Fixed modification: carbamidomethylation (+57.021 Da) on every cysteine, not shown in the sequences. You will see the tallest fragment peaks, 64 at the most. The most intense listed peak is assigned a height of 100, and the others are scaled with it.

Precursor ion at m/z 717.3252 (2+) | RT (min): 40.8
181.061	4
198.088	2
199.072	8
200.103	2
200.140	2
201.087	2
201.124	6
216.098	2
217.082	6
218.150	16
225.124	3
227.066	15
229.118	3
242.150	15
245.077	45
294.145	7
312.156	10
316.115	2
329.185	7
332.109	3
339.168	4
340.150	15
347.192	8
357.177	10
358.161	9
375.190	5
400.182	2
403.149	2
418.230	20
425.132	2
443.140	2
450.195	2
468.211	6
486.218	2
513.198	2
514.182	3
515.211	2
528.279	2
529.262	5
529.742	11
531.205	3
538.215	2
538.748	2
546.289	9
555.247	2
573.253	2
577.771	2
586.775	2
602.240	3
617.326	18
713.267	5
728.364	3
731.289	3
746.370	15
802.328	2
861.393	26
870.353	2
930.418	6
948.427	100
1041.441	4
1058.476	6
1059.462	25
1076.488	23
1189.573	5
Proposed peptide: EDLQSDEAQAEAK [almost certain, 99%]
PTMs: none
Calculated monoisotopic mass: 1432.6318 Da
Mass error: +2.8 ppm
Intensity explained: 86%
Bonds covered: 10 of 12
Source protein: Uncharacterized protein (RvY_16685-1, A0A1D1W3N8)
Location: 148-160
Explained peaks:
y2 218.150
y3 347.192
y4 418.230
y5 546.289
y6 617.326
y7 746.370
y8 861.393
y9 948.427
y10 1076.488
y10^2+ 538.748
y11 1189.573
b2 245.077
b3 358.161
b4 486.218
b5 573.253
y2-H2O 200.140
y2-NH3 201.124
y3-H2O 329.185
y5-H2O 528.279
y5-NH3 529.262
y7-H2O 728.364
y9-H2O 930.418
y10-H2O 1058.476
y10-NH3 1059.462
y10-H2O^2+ 529.742
y11-NH3^2+ 586.775
b2-H2O 227.066
b3-H2O 340.150
b4-H2O 468.211
b5-H2O 555.247
b8-H2O 870.353
a2 217.082
int QS-H2O 198.088
int AQ 200.103
int EA 201.087
int QS 216.098
int DL 229.118
int LQ 242.150
int DEA 316.115
int SDE 332.109
int DLQ 357.177
int EAQA 400.182
int SDEA 403.149

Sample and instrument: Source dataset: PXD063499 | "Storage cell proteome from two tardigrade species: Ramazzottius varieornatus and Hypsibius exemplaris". The study's record names Ramazzottius varieornatus and Hypsibius exemplaris. Experimental condition: material: storage cells; treatment: starved 48 h. The sample was digested using trypsin. Acquisition details: instrument Orbitrap Exploris 480, fragmentation HCD.